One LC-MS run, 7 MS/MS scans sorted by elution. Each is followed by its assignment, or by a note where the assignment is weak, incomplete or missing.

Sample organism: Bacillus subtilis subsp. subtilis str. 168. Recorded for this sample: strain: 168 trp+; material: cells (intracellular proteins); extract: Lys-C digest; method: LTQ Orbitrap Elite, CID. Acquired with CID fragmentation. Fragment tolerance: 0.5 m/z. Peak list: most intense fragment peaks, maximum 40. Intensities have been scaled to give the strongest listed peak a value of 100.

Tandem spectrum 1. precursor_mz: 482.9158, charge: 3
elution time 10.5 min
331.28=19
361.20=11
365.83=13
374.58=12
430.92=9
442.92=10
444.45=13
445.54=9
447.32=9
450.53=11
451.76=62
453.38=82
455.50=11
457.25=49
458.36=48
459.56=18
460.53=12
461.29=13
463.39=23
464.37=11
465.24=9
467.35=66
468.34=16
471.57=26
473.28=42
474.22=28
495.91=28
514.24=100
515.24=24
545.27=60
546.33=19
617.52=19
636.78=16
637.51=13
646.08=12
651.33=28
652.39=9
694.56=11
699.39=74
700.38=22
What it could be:
1) [+57.0215]-RPYAPGPHGPGQR [0.60]
Peak labels:
331.28=19 <n/a>
361.20=11 <n/a>
365.83=13 <n/a>
374.58=12 <n/a>
430.92=9 <n/a>
442.92=10 <n/a>
444.45=13 <n/a>
445.54=9 <n/a>
447.32=9 <n/a>
450.53=11 <n/a>
451.76=62 <y9++>
453.38=82 <n/a>
455.50=11 <n/a>
457.25=49 <y4>
458.36=48 <n/a>
459.56=18 <n/a>
460.53=12 <n/a>
461.29=13 <n/a>
463.39=23 <n/a>
464.37=11 <n/a>
465.24=9 <n/a>
467.35=66 <b8++>
468.34=16 <n/a>
471.57=26 <n/a>
473.28=42 <n/a>
474.22=28 <n/a>
495.91=28 <b9++>
514.24=100 <y5>
515.24=24 <y5 iso1>
545.27=60 <b4>
546.33=19 <b4 iso1>
617.52=19 <y12++>
636.78=16 <b12++>
637.51=13 <n/a>
646.08=12 <n/a>
651.33=28 <y6>
652.39=9 <y6 iso1>
694.56=11 <n/a>
699.39=74 <b6>
700.38=22 <b6 iso1>

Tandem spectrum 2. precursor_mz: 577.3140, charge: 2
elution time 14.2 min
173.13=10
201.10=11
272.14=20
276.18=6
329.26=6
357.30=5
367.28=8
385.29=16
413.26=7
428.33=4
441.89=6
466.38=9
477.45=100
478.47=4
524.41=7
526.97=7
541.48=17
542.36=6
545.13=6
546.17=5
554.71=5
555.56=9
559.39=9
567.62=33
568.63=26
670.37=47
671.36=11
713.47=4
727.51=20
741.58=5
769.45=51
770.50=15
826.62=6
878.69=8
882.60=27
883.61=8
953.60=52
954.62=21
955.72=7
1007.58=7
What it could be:
1) TVALVQ[+0.9840]QHEK [0.65]
2) TVALVQQ[+0.9840]HEK [0.35]
Peak labels, assuming the first:
173.13=10 <a2>
201.10=11 <b2>
272.14=20 <b3>
276.18=6 <y2>
329.26=6 <n/a>
357.30=5 <a4>
367.28=8 <b4-H2O>
385.29=16 <b4>
413.26=7 <y3>
428.33=4 <n/a>
441.89=6 <y7++>
466.38=9 <b5-H2O>
477.45=100 <y8++>
478.47=4 <n/a>
524.41=7 <y4-NH3>
526.97=7 <y9++>
541.48=17 <y4>
542.36=6 <y4 iso1>
545.13=6 <n/a>
546.17=5 <n/a>
554.71=5 <n/a>
555.56=9 <n/a>
559.39=9 <n/a>
567.62=33 <n/a>
568.63=26 <n/a>
670.37=47 <y5>
671.36=11 <y5 iso1>
713.47=4 <a7>
727.51=20 <n/a>
741.58=5 <b7>
769.45=51 <y6>
770.50=15 <y6 iso1>
826.62=6 <n/a>
878.69=8 <b8>
882.60=27 <y7>
883.61=8 <y7 iso1>
953.60=52 <y8>
954.62=21 <y8 iso1>
955.72=7 <n/a>
1007.58=7 <b9>

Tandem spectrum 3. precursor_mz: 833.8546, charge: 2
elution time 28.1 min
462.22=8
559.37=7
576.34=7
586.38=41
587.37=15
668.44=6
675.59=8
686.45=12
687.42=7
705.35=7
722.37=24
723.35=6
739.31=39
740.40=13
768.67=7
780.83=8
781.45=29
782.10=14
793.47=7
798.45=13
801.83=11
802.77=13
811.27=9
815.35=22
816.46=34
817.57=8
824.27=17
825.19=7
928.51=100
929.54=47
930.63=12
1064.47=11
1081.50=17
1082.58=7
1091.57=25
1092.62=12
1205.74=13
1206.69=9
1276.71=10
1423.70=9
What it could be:
1) M[+15.9949]ENANYPNMPNMPK [0.90]
Residues whose order the peaks leave open: M1-N3, P7-M9, P10-M12, P13-K14
Peak labels:
462.22=8 <b4>
559.37=7 <b5-NH3>
576.34=7 <b5>
586.38=41 <y5>
587.37=15 <y5 iso1>
668.44=6 <n/a>
675.59=8 <n/a>
686.45=12 <n/a>
687.42=7 <n/a>
705.35=7 <n/a>
722.37=24 <b6-NH3>
723.35=6 <b6-NH3 iso1>
739.31=39 <b6>
740.40=13 <b6 iso1>
768.67=7 <n/a>
780.83=8 <n/a>
781.45=29 <n/a>
782.10=14 <n/a>
793.47=7 <n/a>
798.45=13 <n/a>
801.83=11 <n/a>
802.77=13 <n/a>
811.27=9 <n/a>
815.35=22 <n/a>
816.46=34 <n/a>
817.57=8 <n/a>
824.27=17 <n/a>
825.19=7 <n/a>
928.51=100 <y8>
929.54=47 <y8 iso1>
930.63=12 <n/a>
1064.47=11 <b9-NH3>
1081.50=17 <b9>
1082.58=7 <b9 iso1>
1091.57=25 <y9>
1092.62=12 <y9 iso1>
1205.74=13 <y10>
1206.69=9 <y10 iso1>
1276.71=10 <y11>
1423.70=9 <b12>

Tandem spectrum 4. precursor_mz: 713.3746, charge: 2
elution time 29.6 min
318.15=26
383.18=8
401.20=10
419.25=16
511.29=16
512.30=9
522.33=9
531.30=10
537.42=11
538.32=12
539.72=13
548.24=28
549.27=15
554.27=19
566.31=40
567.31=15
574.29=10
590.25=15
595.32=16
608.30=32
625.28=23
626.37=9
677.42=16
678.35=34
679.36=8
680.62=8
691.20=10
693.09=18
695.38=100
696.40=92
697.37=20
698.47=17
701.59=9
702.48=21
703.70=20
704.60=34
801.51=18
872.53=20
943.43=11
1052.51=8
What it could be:
1) [+26.0157]-LNDNAAVQEAVQK [0.85]
Residues whose order the peaks leave open: L1-N4, E9-A10, V11-K13
Peak labels:
318.15=26 <n/a>
383.18=8 <n/a>
401.20=10 <n/a>
419.25=16 <n/a>
511.29=16 <n/a>
512.30=9 <n/a>
522.33=9 <n/a>
531.30=10 <n/a>
537.42=11 <n/a>
538.32=12 <n/a>
539.72=13 <n/a>
548.24=28 <n/a>
549.27=15 <n/a>
554.27=19 <b5>
566.31=40 <n/a>
567.31=15 <n/a>
574.29=10 <y5>
590.25=15 <n/a>
595.32=16 <n/a>
608.30=32 <b6-NH3>
625.28=23 <b6>
626.37=9 <b6 iso1>
677.42=16 <n/a>
678.35=34 <n/a>
679.36=8 <n/a>
680.62=8 <n/a>
691.20=10 <n/a>
693.09=18 <n/a>
695.38=100 <n/a>
696.40=92 <n/a>
697.37=20 <n/a>
698.47=17 <n/a>
701.59=9 <n/a>
702.48=21 <y6>
703.70=20 <n/a>
704.60=34 <parent-H2O++>
801.51=18 <y7>
872.53=20 <y8>
943.43=11 <y9>
1052.51=8 <b10>

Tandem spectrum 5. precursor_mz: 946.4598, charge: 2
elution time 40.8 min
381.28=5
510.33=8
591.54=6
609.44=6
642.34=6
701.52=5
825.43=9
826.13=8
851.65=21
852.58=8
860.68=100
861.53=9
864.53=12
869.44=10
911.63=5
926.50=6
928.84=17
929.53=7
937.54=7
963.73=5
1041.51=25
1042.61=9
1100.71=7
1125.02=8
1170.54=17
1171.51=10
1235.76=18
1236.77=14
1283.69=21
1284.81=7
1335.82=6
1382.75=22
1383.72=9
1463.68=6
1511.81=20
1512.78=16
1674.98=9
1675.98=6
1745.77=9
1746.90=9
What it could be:
1) GDVYRYATDQ[+0.9840]IVEYAK [0.99]
Residues whose order the peaks leave open: G1-D2, V3-A7
Peak labels:
381.28=5 <y3>
510.33=8 <y4>
591.54=6 <n/a>
609.44=6 <y5>
642.34=6 <n/a>
701.52=5 <n/a>
825.43=9 <b7>
826.13=8 <n/a>
851.65=21 <y7 or y14-H2O++>
852.58=8 <n/a>
860.68=100 <y14++>
861.53=9 <n/a>
864.53=12 <b15-H2O++>
869.44=10 <n/a>
911.63=5 <n/a>
926.50=6 <b8>
928.84=17 <n/a>
929.53=7 <n/a>
937.54=7 <parent-H2O++>
963.73=5 <n/a>
1041.51=25 <b9>
1042.61=9 <b9 iso1>
1100.71=7 <n/a>
1125.02=8 <n/a>
1170.54=17 <b10>
1171.51=10 <b10 iso1>
1235.76=18 <n/a>
1236.77=14 <n/a>
1283.69=21 <b11>
1284.81=7 <b11 iso1>
1335.82=6 <n/a>
1382.75=22 <b12>
1383.72=9 <b12 iso1>
1463.68=6 <n/a>
1511.81=20 <b13>
1512.78=16 <b13 iso1>
1674.98=9 <b14>
1675.98=6 <b14 iso1>
1745.77=9 <b15>
1746.90=9 <b15 iso1>

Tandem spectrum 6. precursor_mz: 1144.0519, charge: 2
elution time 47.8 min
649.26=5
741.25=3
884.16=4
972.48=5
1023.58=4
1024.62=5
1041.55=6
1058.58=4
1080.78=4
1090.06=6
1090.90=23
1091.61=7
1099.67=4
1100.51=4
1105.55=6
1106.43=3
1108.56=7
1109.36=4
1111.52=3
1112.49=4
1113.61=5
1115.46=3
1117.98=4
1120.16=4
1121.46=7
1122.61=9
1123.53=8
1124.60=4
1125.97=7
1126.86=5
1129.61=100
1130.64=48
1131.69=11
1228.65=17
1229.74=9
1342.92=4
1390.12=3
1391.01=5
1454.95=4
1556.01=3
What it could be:
1) ANQNSSN[+0.9840]DLLVPGAAQAIDQMK isolated at M+1 [0.25]
Peak labels:
649.26=5 <n/a>
741.25=3 <n/a>
884.16=4 <n/a>
972.48=5 <n/a>
1023.58=4 <n/a>
1024.62=5 <n/a>
1041.55=6 <b10-NH3>
1058.58=4 <b10>
1080.78=4 <n/a>
1090.06=6 <n/a>
1090.90=23 <n/a>
1091.61=7 <n/a>
1099.67=4 <n/a>
1100.51=4 <n/a>
1105.55=6 <n/a>
1106.43=3 <n/a>
1108.56=7 <n/a>
1109.36=4 <n/a>
1111.52=3 <y11-H2O>
1112.49=4 <y11-NH3>
1113.61=5 <n/a>
1115.46=3 <n/a>
1117.98=4 <n/a>
1120.16=4 <n/a>
1121.46=7 <n/a>
1122.61=9 <n/a>
1123.53=8 <n/a>
1124.60=4 <n/a>
1125.97=7 <n/a>
1126.86=5 <n/a>
1129.61=100 <y11>
1130.64=48 <y11 iso1>
1131.69=11 <n/a>
1228.65=17 <y12>
1229.74=9 <y12 iso1>
1342.92=4 <n/a>
1390.12=3 <n/a>
1391.01=5 <n/a>
1454.95=4 <y14>
1556.01=3 <n/a>

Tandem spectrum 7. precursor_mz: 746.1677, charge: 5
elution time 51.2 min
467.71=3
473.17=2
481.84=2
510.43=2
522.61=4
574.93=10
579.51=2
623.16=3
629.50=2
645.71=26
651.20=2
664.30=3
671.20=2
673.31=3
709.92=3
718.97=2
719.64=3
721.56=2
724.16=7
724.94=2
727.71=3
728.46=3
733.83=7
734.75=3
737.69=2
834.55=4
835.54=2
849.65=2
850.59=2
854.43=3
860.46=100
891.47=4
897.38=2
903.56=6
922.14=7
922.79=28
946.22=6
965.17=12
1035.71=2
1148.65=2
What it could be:
1) AAGHDVIGLGAGEPDFNTPQHIIDAAVRSMNEGHTK isolated at M+1 [0.80]
Peak labels:
467.71=3 <n/a>
473.17=2 <n/a>
481.84=2 <b11++>
510.43=2 <b12++>
522.61=4 <n/a>
574.93=10 <b13++>
579.51=2 <n/a>
623.16=3 <n/a>
629.50=2 <n/a>
645.71=26 <n/a>
651.20=2 <n/a>
664.30=3 <b7>
671.20=2 <n/a>
673.31=3 <n/a>
709.92=3 <n/a>
718.97=2 <n/a>
719.64=3 <n/a>
721.56=2 <b8>
724.16=7 <n/a>
724.94=2 <n/a>
727.71=3 <n/a>
728.46=3 <n/a>
733.83=7 <n/a>
734.75=3 <n/a>
737.69=2 <n/a>
834.55=4 <b9>
835.54=2 <b9 iso1>
849.65=2 <n/a>
850.59=2 <n/a>
854.43=3 <n/a>
860.46=100 <y23+++>
891.47=4 <b10>
897.38=2 <n/a>
903.56=6 <y8>
922.14=7 <n/a>
922.79=28 <n/a>
946.22=6 <n/a>
965.17=12 <y27+++ or b29-H2O+++>
1035.71=2 <n/a>
1148.65=2 <b13>